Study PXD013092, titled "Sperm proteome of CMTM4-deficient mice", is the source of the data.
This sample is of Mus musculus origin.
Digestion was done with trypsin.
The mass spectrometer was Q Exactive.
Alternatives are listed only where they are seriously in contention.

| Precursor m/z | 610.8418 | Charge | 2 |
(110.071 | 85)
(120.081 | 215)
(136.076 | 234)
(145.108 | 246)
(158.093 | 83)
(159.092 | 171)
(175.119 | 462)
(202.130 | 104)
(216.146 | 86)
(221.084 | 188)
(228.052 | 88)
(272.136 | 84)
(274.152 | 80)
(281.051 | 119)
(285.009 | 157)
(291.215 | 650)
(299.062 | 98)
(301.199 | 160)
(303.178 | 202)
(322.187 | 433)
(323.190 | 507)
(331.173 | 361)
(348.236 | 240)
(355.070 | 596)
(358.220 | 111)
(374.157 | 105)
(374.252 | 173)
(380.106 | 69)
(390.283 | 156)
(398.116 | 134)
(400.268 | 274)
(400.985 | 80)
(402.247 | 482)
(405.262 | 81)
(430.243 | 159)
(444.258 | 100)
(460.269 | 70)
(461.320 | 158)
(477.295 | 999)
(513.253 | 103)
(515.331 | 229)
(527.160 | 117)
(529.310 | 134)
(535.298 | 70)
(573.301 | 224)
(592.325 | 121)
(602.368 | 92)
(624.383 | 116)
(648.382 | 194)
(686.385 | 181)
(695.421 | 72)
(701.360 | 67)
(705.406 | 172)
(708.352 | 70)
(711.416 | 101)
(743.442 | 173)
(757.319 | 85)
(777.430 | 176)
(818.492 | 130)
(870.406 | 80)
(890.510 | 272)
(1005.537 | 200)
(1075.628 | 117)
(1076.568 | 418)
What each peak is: y1 +R = 175.119, y4 +FVN = 535.298, y5 +L = 648.382, y6 +E = 777.430, y7 +I = 890.510, y8 +D = 1005.537, b1 +(itraq4)-A = 216.146, b2 +D = 331.173, b3 +I = 444.258, b4 +E = 573.301, b5 +L = 686.385, y1-NH3 = 158.093, y2-NH3 = 272.136, a2 = 303.178, Imm-F = 120.081, tag ion = 145.108
Top candidate: (itraq4)-ADIELFVNR [confident, 99%]
Molecular formula: C52[13C]3H89N14[15N]O16
Theoretical neutral mass: 1219.6683 Da
Matched intensity: 25%
Bonds covered: 6 of 8
From protein: Transmembrane 9 superfamily member 2 (Tm9sf2, P58021)
Position in protein: 57-65
Observed mass: 1219.669 Da
Order not shown by the fragments: F6-N8